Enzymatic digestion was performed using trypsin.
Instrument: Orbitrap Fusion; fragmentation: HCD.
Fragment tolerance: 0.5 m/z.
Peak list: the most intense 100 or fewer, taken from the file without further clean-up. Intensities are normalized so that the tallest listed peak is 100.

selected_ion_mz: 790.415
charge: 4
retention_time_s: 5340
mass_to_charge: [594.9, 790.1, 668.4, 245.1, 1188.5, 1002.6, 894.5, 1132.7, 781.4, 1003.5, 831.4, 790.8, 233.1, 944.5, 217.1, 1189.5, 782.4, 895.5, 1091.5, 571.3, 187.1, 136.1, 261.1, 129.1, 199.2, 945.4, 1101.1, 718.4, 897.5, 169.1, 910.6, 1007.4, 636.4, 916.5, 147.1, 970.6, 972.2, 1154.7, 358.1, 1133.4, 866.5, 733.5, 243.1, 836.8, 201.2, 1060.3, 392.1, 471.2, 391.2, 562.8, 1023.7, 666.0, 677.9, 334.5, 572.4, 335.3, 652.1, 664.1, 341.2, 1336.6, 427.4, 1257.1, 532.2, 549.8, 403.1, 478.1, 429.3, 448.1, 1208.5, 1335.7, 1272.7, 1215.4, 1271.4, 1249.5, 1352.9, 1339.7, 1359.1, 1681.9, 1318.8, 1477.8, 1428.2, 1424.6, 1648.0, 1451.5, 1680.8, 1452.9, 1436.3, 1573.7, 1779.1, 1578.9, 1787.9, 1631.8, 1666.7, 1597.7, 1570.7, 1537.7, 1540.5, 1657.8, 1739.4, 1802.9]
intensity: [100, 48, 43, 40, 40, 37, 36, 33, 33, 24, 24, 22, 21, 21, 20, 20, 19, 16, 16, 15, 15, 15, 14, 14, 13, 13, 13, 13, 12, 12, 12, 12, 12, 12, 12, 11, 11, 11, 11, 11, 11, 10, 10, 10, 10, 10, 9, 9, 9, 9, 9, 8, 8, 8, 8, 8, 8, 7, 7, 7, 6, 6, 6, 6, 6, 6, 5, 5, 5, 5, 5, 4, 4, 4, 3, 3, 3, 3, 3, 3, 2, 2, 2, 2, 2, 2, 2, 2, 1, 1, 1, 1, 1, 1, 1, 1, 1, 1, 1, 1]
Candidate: not identified